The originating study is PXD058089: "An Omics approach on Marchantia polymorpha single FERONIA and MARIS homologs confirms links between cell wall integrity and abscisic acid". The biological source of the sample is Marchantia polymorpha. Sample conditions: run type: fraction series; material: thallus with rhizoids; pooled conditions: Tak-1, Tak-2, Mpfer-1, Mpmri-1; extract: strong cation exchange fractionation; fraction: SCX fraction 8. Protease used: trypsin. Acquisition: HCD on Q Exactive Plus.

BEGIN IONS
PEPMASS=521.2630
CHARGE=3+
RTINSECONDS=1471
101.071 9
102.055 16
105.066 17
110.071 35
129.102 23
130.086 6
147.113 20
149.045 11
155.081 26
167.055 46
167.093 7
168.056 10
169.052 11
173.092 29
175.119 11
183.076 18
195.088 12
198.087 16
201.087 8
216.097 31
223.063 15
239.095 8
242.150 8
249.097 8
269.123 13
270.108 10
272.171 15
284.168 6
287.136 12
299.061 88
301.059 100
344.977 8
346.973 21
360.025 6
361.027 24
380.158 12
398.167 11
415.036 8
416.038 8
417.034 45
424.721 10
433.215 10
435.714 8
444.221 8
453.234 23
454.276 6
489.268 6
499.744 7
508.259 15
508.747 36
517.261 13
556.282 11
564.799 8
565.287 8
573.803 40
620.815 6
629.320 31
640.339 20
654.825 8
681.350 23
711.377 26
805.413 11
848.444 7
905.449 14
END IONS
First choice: EASQLQGHAGELGHK
Chance of being right: 99%
Other candidates: none found
Calculated monoisotopic mass: 1560.7645 Da; Precursor mass error: +1.7 ppm; Explained intensity: 43%; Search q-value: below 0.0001; Observed mass: 1560.767 Da; Order not fixed by the main ion series: E1-A2, S3-Q4, G10-E11, L12-G13
Fragment ions: 573.803 -> y11++, 508.747 -> y10-NH3++, 110.071 -> H immonium, 629.320 -> y12-NH3++, 173.092 -> a2, 711.377 -> y7, 681.350 -> y13++, 453.234 -> y9++, 129.102 -> y1-H2O, 147.113 -> y1, 640.339 -> y6, 183.076 -> b2-H2O, 102.055 -> a1, 508.259 -> y10-H2O++, 905.449 -> y9, 269.123 -> internal-ASQ-H2O, 517.261 -> y10++, 287.136 -> internal-ASQ, 398.167 -> b4-H2O, 270.108 -> b3-H2O, 424.721 -> y8++, 101.071 -> Q immonium, 564.799 -> y11-H2O++, 201.087 -> b2, 565.287 -> y11-NH3++, 848.444 -> y8, 130.086 -> y1-NH3, 454.276 -> y4, 284.168 -> y2